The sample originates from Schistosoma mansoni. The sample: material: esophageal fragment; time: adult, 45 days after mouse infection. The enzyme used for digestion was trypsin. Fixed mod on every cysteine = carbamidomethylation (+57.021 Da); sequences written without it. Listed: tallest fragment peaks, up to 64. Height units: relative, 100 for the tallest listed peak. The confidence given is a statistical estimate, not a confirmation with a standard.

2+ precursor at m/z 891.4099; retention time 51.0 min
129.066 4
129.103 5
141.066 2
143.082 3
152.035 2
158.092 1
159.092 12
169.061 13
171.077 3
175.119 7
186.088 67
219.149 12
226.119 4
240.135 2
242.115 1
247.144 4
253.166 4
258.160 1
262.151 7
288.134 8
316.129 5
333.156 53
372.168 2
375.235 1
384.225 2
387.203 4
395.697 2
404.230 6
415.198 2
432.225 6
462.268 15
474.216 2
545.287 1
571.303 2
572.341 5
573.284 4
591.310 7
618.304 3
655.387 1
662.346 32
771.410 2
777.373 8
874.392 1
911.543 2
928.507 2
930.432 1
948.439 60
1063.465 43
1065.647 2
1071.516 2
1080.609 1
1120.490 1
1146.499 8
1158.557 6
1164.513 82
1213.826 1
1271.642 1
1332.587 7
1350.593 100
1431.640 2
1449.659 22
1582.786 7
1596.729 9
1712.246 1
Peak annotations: y1 = 175.119; y2 = 262.151; y3 = 375.235; y4 = 462.268; y5 = 591.310; y6 = 662.346; y7 = 777.373; y9 = 948.439; y10 = 1063.465; y11 = 1164.513; y12 = 1350.593; y13 = 1449.659; y14 = 1596.729; b2 = 186.088; b3 = 333.156; b4 = 432.225; b5 = 618.304; y8-NH3 = 874.392; y9-H2O = 930.432; y11-H2O = 1146.499; y12-H2O = 1332.587; y13-H2O = 1431.640; b2-NH3 = 169.061; b3-NH3 = 316.129; b4-NH3 = 415.198; a2 = 158.092; a4 = 404.230; int(FV-CO) = 219.149; int(FV) = 247.144; int(WT) = 288.134; int(VWT) = 387.203; imm W = 159.092
Sequence: GQFVWTDGNDAESISR
Reliability: 0.99
Mods: none; Formula: C76H112N22O28; Monoisotopic mass: 1780.8016 Da; Bond coverage: 13 of 15; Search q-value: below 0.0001; Protein: fumarate hydratase (G4VB23); Protein positions: 147-162; Observed mass: 1780.805 Da; Residues the ladder does not order: G1-Q2, G8-N9